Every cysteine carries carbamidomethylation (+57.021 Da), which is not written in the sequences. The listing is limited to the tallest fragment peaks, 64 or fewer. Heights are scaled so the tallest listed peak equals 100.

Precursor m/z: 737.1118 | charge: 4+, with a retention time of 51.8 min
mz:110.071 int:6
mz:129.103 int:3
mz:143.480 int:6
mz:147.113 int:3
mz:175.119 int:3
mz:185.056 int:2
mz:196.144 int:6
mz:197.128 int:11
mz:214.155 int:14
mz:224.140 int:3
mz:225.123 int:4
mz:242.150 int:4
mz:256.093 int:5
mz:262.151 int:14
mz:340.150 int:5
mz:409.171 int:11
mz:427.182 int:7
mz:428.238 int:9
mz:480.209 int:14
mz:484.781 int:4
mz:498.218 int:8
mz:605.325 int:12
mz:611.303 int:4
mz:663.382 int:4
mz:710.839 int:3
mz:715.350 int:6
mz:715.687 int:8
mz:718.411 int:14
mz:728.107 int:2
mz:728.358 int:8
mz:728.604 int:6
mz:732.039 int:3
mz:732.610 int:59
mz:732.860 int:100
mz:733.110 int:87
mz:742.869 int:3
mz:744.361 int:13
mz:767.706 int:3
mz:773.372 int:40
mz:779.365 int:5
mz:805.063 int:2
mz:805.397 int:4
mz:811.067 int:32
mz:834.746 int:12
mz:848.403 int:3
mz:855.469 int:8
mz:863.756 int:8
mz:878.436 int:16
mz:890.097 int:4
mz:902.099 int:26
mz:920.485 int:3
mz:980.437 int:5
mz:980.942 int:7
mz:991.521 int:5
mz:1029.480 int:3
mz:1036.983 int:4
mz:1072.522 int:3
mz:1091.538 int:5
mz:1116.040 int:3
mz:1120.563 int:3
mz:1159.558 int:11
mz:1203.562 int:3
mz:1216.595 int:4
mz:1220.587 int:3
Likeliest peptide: QIDSALSSGTVMRDSNGEEIHLTLESR (high, 99%)
PTMs: none
Calculated monoisotopic mass: 2944.4196 Da
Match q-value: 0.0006
Source protein: Condensin complex subunit dpy-26 (dpy-26, G5EGE9)
Neutral mass: 2944.418 Da
Residues whose order the peaks leave open: Q1-I2, G9-M12, R13-D14, S15-E19, T23-E25
Marked peaks:
mz:110.071 int:6 = imm(H)
mz:129.103 int:3 = unassigned
mz:143.480 int:6 = unassigned
mz:147.113 int:3 = unassigned
mz:175.119 int:3 = y1
mz:185.056 int:2 = unassigned
mz:196.144 int:6 = unassigned
mz:197.128 int:11 = unassigned
mz:214.155 int:14 = a2
mz:224.140 int:3 = b2-18
mz:225.123 int:4 = b2-17
mz:242.150 int:4 = b2
mz:256.093 int:5 = unassigned
mz:262.151 int:14 = y2
mz:340.150 int:5 = b3-17
mz:409.171 int:11 = unassigned
mz:427.182 int:7 = b4-17
mz:428.238 int:9 = y7^2
mz:480.209 int:14 = unassigned
mz:484.781 int:4 = y8^2
mz:498.218 int:8 = b5-17
mz:605.325 int:12 = y5
mz:611.303 int:4 = b6-17
mz:663.382 int:4 = unassigned
mz:710.839 int:3 = unassigned
mz:715.350 int:6 = unassigned
mz:715.687 int:8 = unassigned
mz:718.411 int:14 = y6
mz:728.107 int:2 = unassigned
mz:728.358 int:8 = unassigned
mz:728.604 int:6 = unassigned
mz:732.039 int:3 = unassigned
mz:732.610 int:59 = prec-18^4
mz:732.860 int:100 = prec-17^4
mz:733.110 int:87 = prec-17^4 isotope
mz:742.869 int:3 = y13^2
mz:744.361 int:13 = y20^3
mz:767.706 int:3 = unassigned
mz:773.372 int:40 = y21^3
mz:779.365 int:5 = unassigned
mz:805.063 int:2 = unassigned
mz:805.397 int:4 = unassigned
mz:811.067 int:32 = y22^3
mz:834.746 int:12 = y23^3
mz:848.403 int:3 = unassigned
mz:855.469 int:8 = y7
mz:863.756 int:8 = y24^3
mz:878.436 int:16 = y15^2
mz:890.097 int:4 = unassigned
mz:902.099 int:26 = y25^3
mz:920.485 int:3 = unassigned
mz:980.437 int:5 = b19-18^2
mz:980.942 int:7 = b19-18^2 isotope
mz:991.521 int:5 = unassigned
mz:1029.480 int:3 = unassigned
mz:1036.983 int:4 = b20-18^2
mz:1072.522 int:3 = y19^2
mz:1091.538 int:5 = unassigned
mz:1116.040 int:3 = y20^2
mz:1120.563 int:3 = unassigned
mz:1159.558 int:11 = y21^2
mz:1203.562 int:3 = unassigned
mz:1216.595 int:4 = unassigned
mz:1220.587 int:3 = unassigned

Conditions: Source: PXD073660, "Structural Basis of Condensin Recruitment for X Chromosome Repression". Taxon: Caenorhabditis elegans. The study asks how the C. elegans dosage compensation condensin IDC is recruited to the X chromosomes and identifies SDC-3 as an adaptor binding the DPY-27 elbow. Purified recombinant condensin IDC subcomplexes and SDC-3 fragments were cross-linked with BS3 and analysed by cross-linking mass spectrometry to support cryo-EM structural modelling. Recombinant proteins cross-linked with 0.5 mM BS3, cross-linked bands excised from SDS-PAGE, in-gel trypsin digest; Vanquish Neo with 50 cm µPAC Neo column, 60 min gradient; Orbitrap Ascend DDA, stepped HCD. Conditions of this sample: treatment: BS3 cross-linking; dose: 0.5 mM BS3; extract: in-gel trypsin digest of cross-linked bands. The sample was digested using trypsin. The instrument was Orbitrap Ascend.